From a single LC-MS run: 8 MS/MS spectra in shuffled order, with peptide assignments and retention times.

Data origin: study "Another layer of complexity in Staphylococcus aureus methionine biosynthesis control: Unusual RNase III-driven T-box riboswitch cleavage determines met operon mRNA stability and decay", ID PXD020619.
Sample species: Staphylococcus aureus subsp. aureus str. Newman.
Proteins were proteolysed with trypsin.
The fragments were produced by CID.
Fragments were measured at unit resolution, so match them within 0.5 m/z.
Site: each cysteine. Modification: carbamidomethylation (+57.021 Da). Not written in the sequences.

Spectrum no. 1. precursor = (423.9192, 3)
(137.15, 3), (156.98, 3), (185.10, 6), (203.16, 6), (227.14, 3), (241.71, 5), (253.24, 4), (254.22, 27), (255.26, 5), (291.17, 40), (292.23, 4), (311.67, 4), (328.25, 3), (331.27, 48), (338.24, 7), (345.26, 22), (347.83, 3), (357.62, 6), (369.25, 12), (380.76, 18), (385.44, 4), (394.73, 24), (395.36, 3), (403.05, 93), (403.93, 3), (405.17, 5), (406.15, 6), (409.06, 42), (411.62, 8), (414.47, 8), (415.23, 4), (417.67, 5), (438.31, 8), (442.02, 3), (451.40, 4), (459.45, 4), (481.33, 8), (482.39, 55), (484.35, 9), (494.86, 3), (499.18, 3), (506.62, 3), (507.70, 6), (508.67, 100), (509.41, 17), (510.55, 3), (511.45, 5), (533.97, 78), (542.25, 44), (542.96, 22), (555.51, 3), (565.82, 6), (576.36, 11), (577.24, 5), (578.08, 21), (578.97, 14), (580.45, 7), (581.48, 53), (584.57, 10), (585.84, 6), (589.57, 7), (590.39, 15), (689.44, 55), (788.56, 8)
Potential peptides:
  VPHGAGGIVLDVK[Label:13C(6)15N(2)] (prob. 99%)
Labelled peaks:
  508.67 b11++
  689.44 b8+
  482.39 y4+
  581.48 y5+
  291.17 y5++
  254.22 y2+
  394.73 b9++
  345.26 b8++
  369.25 y3+
  576.36 b7+
  788.56 b9+
  577.24 b7+ 13C
  451.40 b10++
  137.15 y1-H2O+
  347.83 y6++
tR = 54.9 min

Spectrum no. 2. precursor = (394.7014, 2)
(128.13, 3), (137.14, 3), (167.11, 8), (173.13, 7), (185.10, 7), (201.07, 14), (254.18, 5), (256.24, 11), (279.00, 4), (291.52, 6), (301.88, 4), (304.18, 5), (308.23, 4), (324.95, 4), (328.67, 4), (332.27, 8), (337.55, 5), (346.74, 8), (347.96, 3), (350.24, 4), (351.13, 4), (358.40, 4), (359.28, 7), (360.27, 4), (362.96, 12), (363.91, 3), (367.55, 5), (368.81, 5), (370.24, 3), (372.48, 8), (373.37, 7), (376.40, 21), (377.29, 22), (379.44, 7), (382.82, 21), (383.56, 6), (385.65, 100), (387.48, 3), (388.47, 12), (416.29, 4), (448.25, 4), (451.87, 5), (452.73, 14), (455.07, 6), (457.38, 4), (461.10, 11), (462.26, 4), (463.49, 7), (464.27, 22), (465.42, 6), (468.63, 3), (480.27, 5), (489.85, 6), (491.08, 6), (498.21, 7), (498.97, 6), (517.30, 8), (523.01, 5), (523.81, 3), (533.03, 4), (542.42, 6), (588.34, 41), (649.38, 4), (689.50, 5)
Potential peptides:
  VTATCAR[Label:13C(6)15N(4)] (prob. 99%)
Labelled peaks:
  385.65 precursor-H2O++
  588.34 y5+
  201.07 b2+
  256.24 y2+
  517.30 y4+
  185.10 y1+
  173.13 a2+
  254.18 b3-H2O+
  416.29 y3+
tR = 14.8 min

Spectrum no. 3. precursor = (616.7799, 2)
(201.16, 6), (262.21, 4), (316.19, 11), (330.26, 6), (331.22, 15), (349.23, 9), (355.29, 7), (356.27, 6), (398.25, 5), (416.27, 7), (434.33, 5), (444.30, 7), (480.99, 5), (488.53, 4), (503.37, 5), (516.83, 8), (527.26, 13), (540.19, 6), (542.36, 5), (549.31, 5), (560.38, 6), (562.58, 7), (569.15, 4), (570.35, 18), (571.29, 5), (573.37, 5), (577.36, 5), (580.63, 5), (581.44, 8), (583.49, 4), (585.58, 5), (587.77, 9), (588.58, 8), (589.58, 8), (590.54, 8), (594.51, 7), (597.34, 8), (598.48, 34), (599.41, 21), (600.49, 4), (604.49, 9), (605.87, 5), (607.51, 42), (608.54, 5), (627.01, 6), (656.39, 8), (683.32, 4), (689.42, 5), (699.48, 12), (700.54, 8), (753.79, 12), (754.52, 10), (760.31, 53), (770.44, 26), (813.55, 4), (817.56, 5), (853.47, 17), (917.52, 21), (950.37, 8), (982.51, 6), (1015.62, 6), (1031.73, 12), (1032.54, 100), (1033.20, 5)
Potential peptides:
  SIDFNEEDQK[Label:13C(6)15N(2)] (prob. 99%)
Labelled peaks:
  1032.54 y8+
  607.51 precursor-H2O++
  770.44 y6+
  917.52 y7+
  527.26 y4+
  316.19 b3+
  516.83 y8++
  656.39 y5+
  950.37 b8+
  560.38 b5-NH3+
  201.16 b2+
  577.36 b5+
  573.37 y9++
  398.25 y3+
  689.42 b6-NH3+
  549.31 a5+
tR = 52.7 min

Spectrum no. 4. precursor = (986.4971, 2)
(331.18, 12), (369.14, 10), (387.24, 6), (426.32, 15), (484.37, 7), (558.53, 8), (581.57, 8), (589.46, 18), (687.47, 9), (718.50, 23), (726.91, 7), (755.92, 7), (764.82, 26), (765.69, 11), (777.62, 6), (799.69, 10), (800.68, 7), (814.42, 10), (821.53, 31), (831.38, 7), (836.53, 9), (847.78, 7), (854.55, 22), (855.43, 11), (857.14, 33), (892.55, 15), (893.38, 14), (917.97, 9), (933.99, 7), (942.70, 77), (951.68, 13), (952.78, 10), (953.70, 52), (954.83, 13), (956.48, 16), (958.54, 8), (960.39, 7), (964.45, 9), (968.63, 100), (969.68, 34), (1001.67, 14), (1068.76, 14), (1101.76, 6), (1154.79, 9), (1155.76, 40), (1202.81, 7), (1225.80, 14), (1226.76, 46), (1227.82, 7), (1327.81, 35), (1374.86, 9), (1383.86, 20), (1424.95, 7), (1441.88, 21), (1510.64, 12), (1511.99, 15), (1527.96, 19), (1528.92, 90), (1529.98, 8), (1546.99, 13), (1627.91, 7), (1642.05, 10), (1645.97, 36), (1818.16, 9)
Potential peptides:
  TSAAISNTASDVK[Label:13C(6)15N(2)]EYVGDK[Label:13C(6)15N(2)] (prob. 99%)
Labelled peaks:
  1528.92 y14+
  953.70 y8+
  1226.76 y11+
  1155.76 y10+
  1645.97 b16+
  1327.81 y12+
  857.14 y16++
  821.53 y15++
  718.50 y6+
  854.55 y7+
  1441.88 y13+
  1383.86 b14+
  589.46 y5+
  892.55 y17++
  426.32 y4+ or b5-H2O+
  1068.76 y9+
  1001.67 b11-H2O+
  1546.99 b15+
  954.83 y8+ 13C
  331.18 b4+
  855.43 y7+ 13C
  1642.05 y15+
  836.53 y7-H2O+
  1227.82 y11+ 13C
  1424.95 y13-NH3+
  1627.91 b16-H2O+
  755.92 y14-H2O++
  1101.76 b12-NH3+
tR = 68.6 min

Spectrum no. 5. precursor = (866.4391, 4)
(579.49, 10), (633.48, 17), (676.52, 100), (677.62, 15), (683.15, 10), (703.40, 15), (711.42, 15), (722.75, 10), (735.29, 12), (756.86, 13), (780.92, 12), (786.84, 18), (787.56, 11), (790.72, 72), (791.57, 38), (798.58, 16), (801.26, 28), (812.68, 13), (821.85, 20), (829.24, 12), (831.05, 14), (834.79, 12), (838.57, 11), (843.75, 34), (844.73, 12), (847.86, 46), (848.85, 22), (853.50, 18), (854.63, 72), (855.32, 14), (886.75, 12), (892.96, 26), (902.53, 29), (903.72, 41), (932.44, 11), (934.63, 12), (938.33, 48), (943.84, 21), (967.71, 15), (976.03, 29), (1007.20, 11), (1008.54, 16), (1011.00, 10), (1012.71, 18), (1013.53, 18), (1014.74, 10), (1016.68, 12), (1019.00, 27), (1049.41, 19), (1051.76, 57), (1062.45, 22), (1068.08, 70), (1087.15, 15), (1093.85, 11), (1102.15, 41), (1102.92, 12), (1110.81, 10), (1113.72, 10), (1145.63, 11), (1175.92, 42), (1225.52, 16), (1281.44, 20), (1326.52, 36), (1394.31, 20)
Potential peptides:
  FNFELK[Label:13C(6)15N(2)]DPNFTSEENMFK[Label:13C(6)15N(2)]DVSDK[Label:13C(6)15N(2)]PLIPAR[Label:13C(6)15N(4)] (prob. 99%)
Labelled peaks:
  676.52 y6+
  1068.08 y27+++
  1051.76 y18++
  938.33 y24+++
  1175.92 y20++ or b19++
  1102.15 y19++
  1326.52 b22++
  902.53 b7+
  943.84 y16++
  1281.44 y22++
  1394.31 b23++
  677.62 y6+ 13C
  812.68 y7+
  735.29 y19+++
  787.56 b6+
  579.49 y5+
  683.15 y12++
  1113.72 y10+
tR = 119.7 min

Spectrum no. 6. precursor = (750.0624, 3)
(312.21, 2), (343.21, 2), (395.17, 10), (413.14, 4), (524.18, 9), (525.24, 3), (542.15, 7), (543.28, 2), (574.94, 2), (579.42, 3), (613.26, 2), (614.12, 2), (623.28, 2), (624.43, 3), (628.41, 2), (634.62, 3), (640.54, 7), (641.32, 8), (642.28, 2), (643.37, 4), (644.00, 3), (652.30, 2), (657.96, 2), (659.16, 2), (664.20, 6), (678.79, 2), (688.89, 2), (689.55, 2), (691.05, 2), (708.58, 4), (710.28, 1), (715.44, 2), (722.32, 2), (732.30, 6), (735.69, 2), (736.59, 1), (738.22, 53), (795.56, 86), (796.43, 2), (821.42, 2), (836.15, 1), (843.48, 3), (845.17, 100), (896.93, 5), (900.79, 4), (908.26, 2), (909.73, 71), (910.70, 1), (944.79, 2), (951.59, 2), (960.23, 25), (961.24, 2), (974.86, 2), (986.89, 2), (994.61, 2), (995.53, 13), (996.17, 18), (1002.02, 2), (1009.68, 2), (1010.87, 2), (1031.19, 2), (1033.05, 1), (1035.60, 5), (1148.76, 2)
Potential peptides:
  EEATEVVNEVITLLEEK[Label:13C(6)15N(2)]ER[Label:13C(6)15N(4)] (prob. 99%)
Labelled peaks:
  845.17 y14++
  795.56 y13++
  909.73 y15++
  960.23 y16++
  995.53 y17++
  641.32 b6-H2O+
  1035.60 y8+
  413.14 b4-H2O+
  708.58 y5+
  579.42 y4+
  624.43 y10++
  1148.76 y9+
  312.21 b3-H2O+
  642.28 b6-H2O+ 13C
  574.94 y9++
  688.89 y11++
tR = 143.5 min

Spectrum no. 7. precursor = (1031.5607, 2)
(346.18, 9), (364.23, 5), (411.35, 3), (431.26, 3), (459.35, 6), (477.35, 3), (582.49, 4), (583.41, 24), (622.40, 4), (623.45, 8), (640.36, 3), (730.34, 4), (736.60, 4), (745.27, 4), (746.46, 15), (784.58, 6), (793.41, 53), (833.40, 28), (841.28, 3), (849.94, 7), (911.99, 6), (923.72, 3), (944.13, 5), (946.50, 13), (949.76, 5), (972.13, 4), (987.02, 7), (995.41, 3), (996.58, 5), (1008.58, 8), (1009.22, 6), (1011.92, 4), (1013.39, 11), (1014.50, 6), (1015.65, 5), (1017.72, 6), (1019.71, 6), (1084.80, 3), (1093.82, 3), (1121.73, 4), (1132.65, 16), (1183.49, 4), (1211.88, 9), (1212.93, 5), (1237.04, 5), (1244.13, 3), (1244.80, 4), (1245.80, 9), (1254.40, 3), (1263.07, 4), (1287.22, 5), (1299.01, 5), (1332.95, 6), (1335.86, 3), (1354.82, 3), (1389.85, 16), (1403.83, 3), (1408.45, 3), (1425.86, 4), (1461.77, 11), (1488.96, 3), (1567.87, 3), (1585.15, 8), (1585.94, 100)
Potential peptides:
  VYTIPVGSIDALSYPTLSR[Label:13C(6)15N(4)] (prob. 99%)
Labelled peaks:
  1585.94 y15+
  793.41 y15++
  833.40 y7+
  583.41 y5+
  1389.85 y13+
  1132.65 y10+
  746.46 y6+
  946.50 y8+
  1461.77 b14-H2O+
  346.18 b3-H2O+
  1245.80 y11+
  1211.88 b12-H2O+
  623.45 y11++
  459.35 b4-H2O+
  1332.95 y12+
  364.23 b3+
  1212.93 b12-H2O+ 13C
  730.34 b7+
  1567.87 y15-H2O+
  477.35 b4+
  1488.96 y14+
tR = 122.4 min

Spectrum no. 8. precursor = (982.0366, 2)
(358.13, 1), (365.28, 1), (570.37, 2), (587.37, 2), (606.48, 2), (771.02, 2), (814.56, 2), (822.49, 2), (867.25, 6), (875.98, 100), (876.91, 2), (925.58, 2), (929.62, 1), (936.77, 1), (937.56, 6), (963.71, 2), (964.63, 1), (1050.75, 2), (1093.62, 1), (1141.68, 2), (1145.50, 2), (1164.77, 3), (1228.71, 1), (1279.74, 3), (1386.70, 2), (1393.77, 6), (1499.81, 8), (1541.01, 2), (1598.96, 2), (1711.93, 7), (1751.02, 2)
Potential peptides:
  IVPLFNDNIDTDQIIPK[Label:13C(6)15N(2)] (prob. 99%)
Labelled peaks:
  875.98 y15++
  1711.93 b15+
  1393.77 y12+
  937.56 y8+
  867.25 y15-H2O++
  1279.74 y11+
  1164.77 y10+
  1751.02 y15+
  1541.01 y13+
  606.48 y5+
  1598.96 b14+
  1141.68 b10+
tR = 124.7 min